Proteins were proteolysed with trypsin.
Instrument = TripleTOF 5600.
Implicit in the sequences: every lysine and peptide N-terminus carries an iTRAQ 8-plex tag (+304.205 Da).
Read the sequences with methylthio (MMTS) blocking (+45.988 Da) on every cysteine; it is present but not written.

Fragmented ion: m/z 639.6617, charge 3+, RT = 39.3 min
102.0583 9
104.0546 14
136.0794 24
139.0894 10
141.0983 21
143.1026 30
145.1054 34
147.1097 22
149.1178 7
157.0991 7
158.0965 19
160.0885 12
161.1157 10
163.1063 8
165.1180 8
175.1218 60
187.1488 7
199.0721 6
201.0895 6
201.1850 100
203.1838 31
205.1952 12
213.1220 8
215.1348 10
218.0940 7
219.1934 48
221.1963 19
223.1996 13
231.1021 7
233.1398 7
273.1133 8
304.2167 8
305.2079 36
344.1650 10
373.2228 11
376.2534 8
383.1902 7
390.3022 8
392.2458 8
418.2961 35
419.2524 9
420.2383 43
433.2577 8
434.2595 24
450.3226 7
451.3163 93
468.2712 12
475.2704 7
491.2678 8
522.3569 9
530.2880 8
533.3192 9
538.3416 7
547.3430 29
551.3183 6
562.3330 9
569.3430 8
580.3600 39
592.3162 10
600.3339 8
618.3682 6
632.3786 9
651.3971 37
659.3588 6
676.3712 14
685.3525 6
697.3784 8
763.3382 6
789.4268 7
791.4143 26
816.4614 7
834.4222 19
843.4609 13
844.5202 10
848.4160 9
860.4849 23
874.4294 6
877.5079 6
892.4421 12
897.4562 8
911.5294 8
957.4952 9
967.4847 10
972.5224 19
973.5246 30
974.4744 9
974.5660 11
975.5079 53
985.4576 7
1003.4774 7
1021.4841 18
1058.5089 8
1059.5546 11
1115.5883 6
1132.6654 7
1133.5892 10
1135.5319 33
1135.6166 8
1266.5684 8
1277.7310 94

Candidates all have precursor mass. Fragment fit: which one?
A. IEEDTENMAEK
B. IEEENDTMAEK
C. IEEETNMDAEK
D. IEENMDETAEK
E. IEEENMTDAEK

A, IEEDTENMAEK. A count of matched b and y ions gives 11 for A, 8 for B, 8 for C, 7 for D and 7 for E.

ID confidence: 99%
Explained peaks:
104.05 → immonium M
390.30 → a1
418.30 → b1
451.32 → y1
547.34 → b2
580.36 → y2
651.40 → y3
676.37 → b3
791.41 → b4
874.43 → b5-H2O
892.44 → b5
1003.48 → b6-H2O
1021.48 → b6
1135.53 → b7
1266.57 → b8